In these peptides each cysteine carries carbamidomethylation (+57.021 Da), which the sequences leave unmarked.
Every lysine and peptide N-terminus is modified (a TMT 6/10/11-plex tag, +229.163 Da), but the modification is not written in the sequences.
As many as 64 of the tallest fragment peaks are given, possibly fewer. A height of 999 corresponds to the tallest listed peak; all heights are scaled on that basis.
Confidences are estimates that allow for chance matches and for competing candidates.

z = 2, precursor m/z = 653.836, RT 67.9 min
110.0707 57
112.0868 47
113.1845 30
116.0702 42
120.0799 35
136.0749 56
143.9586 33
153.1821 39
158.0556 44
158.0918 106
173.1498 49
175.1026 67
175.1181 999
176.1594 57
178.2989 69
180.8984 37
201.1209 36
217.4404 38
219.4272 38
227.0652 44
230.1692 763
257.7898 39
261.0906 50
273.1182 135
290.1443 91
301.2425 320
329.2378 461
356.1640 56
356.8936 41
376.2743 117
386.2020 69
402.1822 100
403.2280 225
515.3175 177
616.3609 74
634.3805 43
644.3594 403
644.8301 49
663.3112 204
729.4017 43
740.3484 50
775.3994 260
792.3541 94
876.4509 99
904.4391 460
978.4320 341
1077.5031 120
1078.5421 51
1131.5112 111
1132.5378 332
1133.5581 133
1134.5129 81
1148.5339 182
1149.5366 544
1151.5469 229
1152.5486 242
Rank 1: VWEMELDR [99%]
Share of listed intensity explained: 62%
Peptide ends: one end was not made by the enzyme
Ions assigned:
ion	m/z
imm(R-17)	112.0868
y1-17	158.0918
y1	175.1181
cleaved tag	230.1692
internal-EM	261.0906
y2-17	273.1182
y2	290.1443
a1	301.2425
b1	329.2378
y3-17	386.2020
y3	403.2280
b2	515.3175
a3	616.3609
b3	644.3594
p-18^2	644.8301
y5	663.3112
b4	775.3994
y6	792.3541
a5	876.4509
b5	904.4391
y7	978.4320

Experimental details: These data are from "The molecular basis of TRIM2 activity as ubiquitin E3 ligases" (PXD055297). Species listed for the study: Homo sapiens and Mus musculus. Digest: trypsin. How were the ions fragmented? By HCD.